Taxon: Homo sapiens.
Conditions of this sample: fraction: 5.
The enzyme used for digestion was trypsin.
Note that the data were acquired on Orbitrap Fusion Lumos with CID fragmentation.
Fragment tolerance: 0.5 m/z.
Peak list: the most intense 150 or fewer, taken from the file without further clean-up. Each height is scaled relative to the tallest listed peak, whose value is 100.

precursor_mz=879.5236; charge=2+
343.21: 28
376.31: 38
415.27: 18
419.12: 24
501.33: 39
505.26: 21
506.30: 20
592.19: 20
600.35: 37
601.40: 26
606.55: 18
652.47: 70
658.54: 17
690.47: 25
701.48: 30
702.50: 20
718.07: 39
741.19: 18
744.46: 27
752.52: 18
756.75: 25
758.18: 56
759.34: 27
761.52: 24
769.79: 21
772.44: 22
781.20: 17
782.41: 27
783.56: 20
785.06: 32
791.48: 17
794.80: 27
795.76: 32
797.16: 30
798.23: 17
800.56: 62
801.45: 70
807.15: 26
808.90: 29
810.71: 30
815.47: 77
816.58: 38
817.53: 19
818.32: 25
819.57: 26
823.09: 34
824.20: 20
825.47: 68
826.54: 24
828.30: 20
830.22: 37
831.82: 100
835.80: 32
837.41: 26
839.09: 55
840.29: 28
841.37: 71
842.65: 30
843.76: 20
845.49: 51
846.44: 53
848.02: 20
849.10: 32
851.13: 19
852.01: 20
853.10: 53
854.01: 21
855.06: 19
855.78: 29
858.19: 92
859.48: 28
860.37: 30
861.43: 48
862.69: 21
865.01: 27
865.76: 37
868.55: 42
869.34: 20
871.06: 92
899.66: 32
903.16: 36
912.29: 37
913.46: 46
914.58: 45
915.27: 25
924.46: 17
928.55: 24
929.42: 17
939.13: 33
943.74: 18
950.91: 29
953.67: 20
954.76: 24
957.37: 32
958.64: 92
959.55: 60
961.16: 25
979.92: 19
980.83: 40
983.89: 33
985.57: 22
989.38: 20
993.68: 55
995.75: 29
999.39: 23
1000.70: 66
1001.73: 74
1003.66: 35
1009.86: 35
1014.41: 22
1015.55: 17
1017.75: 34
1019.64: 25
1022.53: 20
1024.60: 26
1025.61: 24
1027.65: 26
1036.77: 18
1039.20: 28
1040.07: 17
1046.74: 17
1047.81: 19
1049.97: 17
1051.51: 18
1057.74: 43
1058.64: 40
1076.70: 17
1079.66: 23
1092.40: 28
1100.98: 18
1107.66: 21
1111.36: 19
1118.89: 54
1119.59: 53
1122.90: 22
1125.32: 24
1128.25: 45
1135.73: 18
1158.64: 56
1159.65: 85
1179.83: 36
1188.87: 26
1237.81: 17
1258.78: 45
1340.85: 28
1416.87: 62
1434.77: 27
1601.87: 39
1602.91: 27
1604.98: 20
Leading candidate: [TMT6plex]-LGTVTVISPLELMR
ID confidence: 99%
PTMs: a TMT 6/10/11-plex tag on the N-terminus | Monoisotopic mass: 1757.0324 Da | Matched intensity: 12% | Protein match: Mitochondrial glutathione transporter SLC25A39 (SLC25A39, Q9BZJ4) | Location: 173-186 | Taxon: Homo sapiens | Stretches of unproven order: G2-T3, P9-R14
Identified fragments:
343.21 → b1
501.33 → b3
600.35 → b4
701.48 → b5
800.56 → b6
845.49 → y7
958.64 → y8
959.55 → y8 13C
1000.70 → b8
1057.74 → y9
1079.66 → b9-H2O
1158.64 → y10